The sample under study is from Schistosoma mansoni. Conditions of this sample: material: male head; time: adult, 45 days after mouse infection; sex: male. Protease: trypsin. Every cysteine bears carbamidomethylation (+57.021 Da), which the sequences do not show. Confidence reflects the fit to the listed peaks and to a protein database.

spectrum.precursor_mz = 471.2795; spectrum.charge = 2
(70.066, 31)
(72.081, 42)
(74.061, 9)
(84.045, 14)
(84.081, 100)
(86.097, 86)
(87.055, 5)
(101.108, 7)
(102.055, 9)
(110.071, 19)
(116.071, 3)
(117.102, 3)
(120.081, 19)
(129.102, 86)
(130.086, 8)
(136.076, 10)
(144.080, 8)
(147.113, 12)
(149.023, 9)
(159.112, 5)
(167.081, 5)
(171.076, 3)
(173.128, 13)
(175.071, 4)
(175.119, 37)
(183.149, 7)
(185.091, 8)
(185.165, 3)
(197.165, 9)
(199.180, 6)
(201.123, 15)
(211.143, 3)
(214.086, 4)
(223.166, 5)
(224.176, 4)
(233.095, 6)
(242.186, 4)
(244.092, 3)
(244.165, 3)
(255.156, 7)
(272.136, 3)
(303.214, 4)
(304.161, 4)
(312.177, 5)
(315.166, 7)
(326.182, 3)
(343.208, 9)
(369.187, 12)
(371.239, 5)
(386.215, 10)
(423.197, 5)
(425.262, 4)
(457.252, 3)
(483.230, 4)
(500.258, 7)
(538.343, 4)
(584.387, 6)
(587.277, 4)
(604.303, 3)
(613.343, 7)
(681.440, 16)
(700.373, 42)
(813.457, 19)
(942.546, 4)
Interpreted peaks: 175.119: y1 +R | 386.215: y3 +PN | 500.258: y4 +N | 613.343: y5 +L | 700.373: y6 +S | 813.457: y7 +L | 242.186: b2 +KL | 272.136: y2-17 | 369.187: y3-17 | 483.230: y4-17 | 224.176: b2-18 | 101.108: a1 | 315.166: internal SLN | 70.066: immonium P | 84.081: immonium K-17 | 86.097: immonium L/I | 87.055: immonium N
Peptide: KLSLNPNR - almost certain
PTMs: none | Chemical formula: C40H72N14O12 | Cleavages seen: 6 of 7 | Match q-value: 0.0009 | Source protein: 3-hydroxyacyl-CoA dehydrogenase type-2 (G4VHQ2) | Protein's organism: Schistosoma mansoni | Neutral mass: 940.544 Da | Order taken from the database: P6-N7